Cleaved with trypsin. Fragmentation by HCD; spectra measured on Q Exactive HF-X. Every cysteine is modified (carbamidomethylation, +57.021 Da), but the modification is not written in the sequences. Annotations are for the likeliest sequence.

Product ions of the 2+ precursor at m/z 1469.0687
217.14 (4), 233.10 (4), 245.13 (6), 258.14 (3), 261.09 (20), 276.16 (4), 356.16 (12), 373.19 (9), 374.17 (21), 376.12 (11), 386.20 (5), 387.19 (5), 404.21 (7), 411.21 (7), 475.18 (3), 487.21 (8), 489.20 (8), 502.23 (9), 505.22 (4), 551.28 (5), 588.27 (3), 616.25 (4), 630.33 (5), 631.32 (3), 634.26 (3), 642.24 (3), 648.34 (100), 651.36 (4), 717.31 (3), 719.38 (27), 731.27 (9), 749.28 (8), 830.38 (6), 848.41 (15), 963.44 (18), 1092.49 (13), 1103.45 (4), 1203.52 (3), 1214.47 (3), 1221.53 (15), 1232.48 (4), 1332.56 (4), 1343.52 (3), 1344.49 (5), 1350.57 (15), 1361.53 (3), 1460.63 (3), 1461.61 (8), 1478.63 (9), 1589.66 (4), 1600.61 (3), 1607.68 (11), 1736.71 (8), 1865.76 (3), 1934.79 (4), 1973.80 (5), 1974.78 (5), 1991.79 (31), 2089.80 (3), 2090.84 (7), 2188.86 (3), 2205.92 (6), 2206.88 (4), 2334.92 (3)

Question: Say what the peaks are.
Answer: {"y_2": 276.16, "y_3": 404.21, "y_4": 551.28, "y_5": 648.34, "y_6": 719.38, "y_7": 848.41, "y_8": 963.44, "y_9": 1092.49, "y_10": 1221.53, "y_11": 1350.57, "y_12": 1478.63, "y_13": 1607.68, "y_14": 1736.71, "y_15": 1865.76, "y_17": 2089.80, "y_18": 2188.86, "b_2": 261.09, "b_3": 374.17, "b_4": 505.22, "b_5": 634.26, "b_6": 749.28, "y_2-H2O": 258.14, "y_3-H2O": 386.20, "y_3-NH3": 387.19, "y_5-H2O": 630.33, "y_10-H2O": 1203.52, "y_11-H2O": 1332.56, "y_12-H2O": 1460.63, "y_12-NH3": 1461.61, "y_13-H2O": 1589.66, "y_16-H3PO4": 1934.79, "y_17-H3PO4": 1991.79, "y_19-H3PO4": 2205.92, "y_20-H3PO4": 2334.92, "b_3-H2O": 356.16, "b_4-H2O": 487.21, "b_5-H2O": 616.25, "b_6-H2O": 731.27, "b_10-H3PO4": 1103.45, "b_11-H3PO4": 1232.48, "b_12-H3PO4": 1361.53, "a_2": 233.10, "int ML-CO": 217.14, "int ML": 245.13, "int PFQ": 373.19, "int MED": 376.12, "int LMED": 489.20, "int PFQE": 502.23}

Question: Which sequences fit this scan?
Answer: EMLMEDVGS(ph)EEEQEEEDEAPFQEK (firm)

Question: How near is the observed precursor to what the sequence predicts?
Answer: +3.0 ppm, based on a calculated m/z of 1469.0643.

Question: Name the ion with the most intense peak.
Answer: m/z 648.34 corresponds to y_5, i.e. the last 5 residues (PFQEK), charge 1+.

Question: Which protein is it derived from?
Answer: Nuclear ubiquitous casein and cyclin-dependent kinase substrate 1 (NUCKS1, Q9H1E3), residues 105 to 128.

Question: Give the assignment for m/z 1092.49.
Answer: That peak, m/z 1092.49, is y_9: the last 9 residues (EDEAPFQEK), charge 1+.